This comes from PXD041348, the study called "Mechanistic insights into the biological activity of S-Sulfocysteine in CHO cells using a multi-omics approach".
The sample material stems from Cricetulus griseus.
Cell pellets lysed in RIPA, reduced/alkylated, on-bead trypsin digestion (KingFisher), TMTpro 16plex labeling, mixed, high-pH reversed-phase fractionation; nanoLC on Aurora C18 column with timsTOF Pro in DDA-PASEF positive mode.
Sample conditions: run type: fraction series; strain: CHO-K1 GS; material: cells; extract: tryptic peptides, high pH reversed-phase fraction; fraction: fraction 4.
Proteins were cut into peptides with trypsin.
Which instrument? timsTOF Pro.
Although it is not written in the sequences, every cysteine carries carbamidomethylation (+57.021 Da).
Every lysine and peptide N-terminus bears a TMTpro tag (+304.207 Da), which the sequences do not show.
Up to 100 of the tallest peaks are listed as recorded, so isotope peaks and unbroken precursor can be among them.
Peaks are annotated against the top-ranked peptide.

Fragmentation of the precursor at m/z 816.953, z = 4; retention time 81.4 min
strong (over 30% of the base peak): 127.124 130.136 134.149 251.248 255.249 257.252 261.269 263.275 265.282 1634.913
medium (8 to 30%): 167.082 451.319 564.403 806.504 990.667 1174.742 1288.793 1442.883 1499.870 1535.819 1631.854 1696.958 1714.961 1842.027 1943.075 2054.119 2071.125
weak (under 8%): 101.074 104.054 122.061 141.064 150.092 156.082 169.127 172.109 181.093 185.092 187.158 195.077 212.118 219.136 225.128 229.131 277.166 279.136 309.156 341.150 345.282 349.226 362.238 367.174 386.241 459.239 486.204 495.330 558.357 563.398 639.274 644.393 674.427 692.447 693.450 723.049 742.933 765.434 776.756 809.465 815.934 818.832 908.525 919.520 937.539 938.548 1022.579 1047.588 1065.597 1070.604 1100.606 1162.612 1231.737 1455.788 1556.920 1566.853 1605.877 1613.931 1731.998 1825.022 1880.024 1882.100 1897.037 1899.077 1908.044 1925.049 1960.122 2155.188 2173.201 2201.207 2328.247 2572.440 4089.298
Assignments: 451.319: y1; 564.403: y2; 806.504: y4; 937.539: y5; 1065.597: y6; 362.238: b1; 558.357: b3; 990.667: b4; 1174.742: b6; 1288.793: b8; 1442.883: b10; 1499.870: b11; 1556.920: b12; 1613.931: b13; 1714.961: b14; 1100.606: b18(2+); 2328.247: b19; 1696.958: b14-18; 1825.022: b15-18; 2054.119: b17-18; 104.054: immonium M; 127.124: tag reporter; 130.136: tag reporter; 134.149: tag reporter; 938.548: y5 M+1
Rank 1: GPVKPSGGPGGGGTQTQQQMNQLK
Certainty: 0.99
PTMs: only the fixed ones
Monoisotopic mass: 3263.7866 Da
Share of listed intensity explained: 33%
Backbone bonds with an ion: 15 of 23
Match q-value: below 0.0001
Protein's organism: Cricetulus griseus
Precursor neutral mass: 3263.783 Da
Residues the ladder does not order: P2-V3, P5-S6, P9-G10, Q15-Q18, N21-Q22